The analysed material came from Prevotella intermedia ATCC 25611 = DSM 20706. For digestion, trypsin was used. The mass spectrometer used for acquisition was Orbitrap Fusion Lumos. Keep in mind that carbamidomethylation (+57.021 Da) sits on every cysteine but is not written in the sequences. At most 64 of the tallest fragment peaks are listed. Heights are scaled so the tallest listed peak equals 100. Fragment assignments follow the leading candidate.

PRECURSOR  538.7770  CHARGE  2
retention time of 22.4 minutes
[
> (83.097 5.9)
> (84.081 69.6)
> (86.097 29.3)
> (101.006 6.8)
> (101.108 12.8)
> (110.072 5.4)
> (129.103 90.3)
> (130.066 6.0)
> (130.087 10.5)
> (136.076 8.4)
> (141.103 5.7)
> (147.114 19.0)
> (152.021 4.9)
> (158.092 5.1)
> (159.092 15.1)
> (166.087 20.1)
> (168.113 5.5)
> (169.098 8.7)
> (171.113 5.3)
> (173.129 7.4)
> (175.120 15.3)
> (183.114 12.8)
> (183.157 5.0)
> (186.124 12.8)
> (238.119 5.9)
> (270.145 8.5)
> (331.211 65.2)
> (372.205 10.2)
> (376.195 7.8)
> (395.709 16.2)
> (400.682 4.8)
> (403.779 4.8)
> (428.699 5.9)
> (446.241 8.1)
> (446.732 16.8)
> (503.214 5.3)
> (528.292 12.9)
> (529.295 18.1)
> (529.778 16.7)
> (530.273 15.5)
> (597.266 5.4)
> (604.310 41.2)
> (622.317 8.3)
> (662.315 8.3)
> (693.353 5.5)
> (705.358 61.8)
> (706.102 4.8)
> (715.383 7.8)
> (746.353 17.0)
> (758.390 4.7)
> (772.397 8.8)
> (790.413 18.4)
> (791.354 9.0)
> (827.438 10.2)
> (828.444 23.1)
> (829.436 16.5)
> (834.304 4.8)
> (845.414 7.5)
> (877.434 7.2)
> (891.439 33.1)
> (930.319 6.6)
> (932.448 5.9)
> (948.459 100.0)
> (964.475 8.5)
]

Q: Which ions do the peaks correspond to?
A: 175.120 is y1, 331.211 is y3, 446.241 is y4, 604.310 is y6, 705.358 is y7, 891.439 is y8, 948.459 is y9, 186.124 is b2, 372.205 is b3, 530.273 is b5, 746.353 is b7, 845.414 is b8, 158.092 is y1-NH3, 168.113 is b2-H2O, 169.098 is b2-NH3, 101.108 is a1, 529.778 is parent-H2O++, 84.081 is K-NH3 immonium, 159.092 is W immonium

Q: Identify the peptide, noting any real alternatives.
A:
1. KGWTGTDVGR: 99%

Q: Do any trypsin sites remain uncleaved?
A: 1 altogether: after K1.

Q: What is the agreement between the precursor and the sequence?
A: By calculation the m/z is 538.7778, which means an error of -1.5 ppm.

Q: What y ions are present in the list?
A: y1, y3, y4, y6, y7, y8 and y9.